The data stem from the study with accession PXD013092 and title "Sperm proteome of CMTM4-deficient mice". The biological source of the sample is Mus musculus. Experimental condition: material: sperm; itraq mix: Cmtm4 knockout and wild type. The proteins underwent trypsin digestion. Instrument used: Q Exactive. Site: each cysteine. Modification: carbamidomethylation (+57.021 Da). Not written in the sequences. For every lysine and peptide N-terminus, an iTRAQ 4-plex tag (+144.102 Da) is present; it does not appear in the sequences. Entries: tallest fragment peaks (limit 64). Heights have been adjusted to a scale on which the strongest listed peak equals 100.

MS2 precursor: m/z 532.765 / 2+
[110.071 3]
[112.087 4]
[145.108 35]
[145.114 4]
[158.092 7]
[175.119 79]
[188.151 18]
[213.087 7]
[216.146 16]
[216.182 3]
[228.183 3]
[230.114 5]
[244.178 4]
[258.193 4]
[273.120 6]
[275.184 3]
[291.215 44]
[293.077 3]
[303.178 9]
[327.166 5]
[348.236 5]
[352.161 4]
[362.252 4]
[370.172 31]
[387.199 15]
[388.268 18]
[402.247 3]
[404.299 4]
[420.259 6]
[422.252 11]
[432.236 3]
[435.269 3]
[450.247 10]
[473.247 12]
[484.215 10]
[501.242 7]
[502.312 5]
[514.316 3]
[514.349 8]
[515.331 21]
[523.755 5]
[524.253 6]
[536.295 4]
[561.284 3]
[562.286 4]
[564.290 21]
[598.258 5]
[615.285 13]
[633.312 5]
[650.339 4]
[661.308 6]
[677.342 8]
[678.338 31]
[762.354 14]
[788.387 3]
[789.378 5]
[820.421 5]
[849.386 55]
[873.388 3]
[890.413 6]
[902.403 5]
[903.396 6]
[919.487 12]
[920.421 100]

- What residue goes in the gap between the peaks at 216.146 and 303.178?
  The gap amounts to 87.032; the matching residue is serine (S) at residue mass 87.032.

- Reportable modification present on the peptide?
  No modification to report.

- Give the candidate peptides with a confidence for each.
  ASFNNPDR, probability 99%

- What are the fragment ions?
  {"175.119": "y1", "387.199": "y3", "501.242": "y4", "615.285": "y5", "762.354": "y6", "849.386": "y7", "216.146": "b1", "303.178": "b2", "450.247": "b3", "564.290": "b4", "678.338": "b5", "890.413": "b7", "158.092": "y1-NH3", "273.120": "y2-NH3", "370.172": "y3-NH3", "484.215": "y4-NH3", "598.258": "y5-NH3", "432.236": "b3-H2O", "661.308": "b5-NH3", "873.388": "b7-NH3", "188.151": "a1", "275.184": "a2", "422.252": "a3", "536.295": "a4", "650.339": "a5", "524.253": "p-NH3++", "213.087": "int. PD", "112.087": "immonium R-NH3", "145.108": "tag ion"}

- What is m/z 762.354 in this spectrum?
  The peak at m/z 762.354 is y6: the last 6 residues (FNNPDR), charge 1+.

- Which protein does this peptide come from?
  UV excision repair protein RAD23 homolog B (Rad23b, P54728), residues 213 to 220.